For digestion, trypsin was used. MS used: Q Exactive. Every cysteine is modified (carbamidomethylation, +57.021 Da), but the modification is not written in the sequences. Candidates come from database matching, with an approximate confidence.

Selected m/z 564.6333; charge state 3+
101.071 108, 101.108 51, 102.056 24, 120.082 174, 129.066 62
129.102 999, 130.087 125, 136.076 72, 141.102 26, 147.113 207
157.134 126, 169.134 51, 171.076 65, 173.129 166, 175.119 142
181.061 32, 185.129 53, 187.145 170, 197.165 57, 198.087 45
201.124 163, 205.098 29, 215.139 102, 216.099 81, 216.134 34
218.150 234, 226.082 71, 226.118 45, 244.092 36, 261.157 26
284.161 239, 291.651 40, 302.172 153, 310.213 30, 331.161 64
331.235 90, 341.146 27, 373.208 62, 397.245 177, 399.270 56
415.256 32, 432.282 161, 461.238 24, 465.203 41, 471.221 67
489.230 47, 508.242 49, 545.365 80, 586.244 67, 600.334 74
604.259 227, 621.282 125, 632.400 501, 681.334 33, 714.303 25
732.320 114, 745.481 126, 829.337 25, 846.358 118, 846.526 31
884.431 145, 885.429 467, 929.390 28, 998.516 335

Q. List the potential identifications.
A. KSDGTDQNTISLTIAK
Confidence: 99%

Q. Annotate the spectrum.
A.
imm(Q) 101.07
a1 101.11
y1-H2O 129.10
y1-NH3 130.09
y1 147.11
y2-NH3 201.12
b2 216.13
y2 218.15
int(TIS-H2O) 284.16
int(TIS) 302.17
b3 331.16
y3 331.24
y4-NH3 415.26
y4 432.28
a5 461.24
b9-H2O++ 465.20
b5-H2O 471.22
b5 489.23
y5 545.37
b6-H2O 586.24
b6 604.26
y6 632.40
b13++ 681.33
b7-H2O 714.30
b7 732.32
y7 745.48
b8-NH3 829.34
b8 846.36
y8 846.53
b9-H2O 929.39

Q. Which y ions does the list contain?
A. y1, y2, y3, y4, y5, y6, y7 and y8.

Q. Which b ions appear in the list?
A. b2, b3, b5, b6, b7, b8 and b13.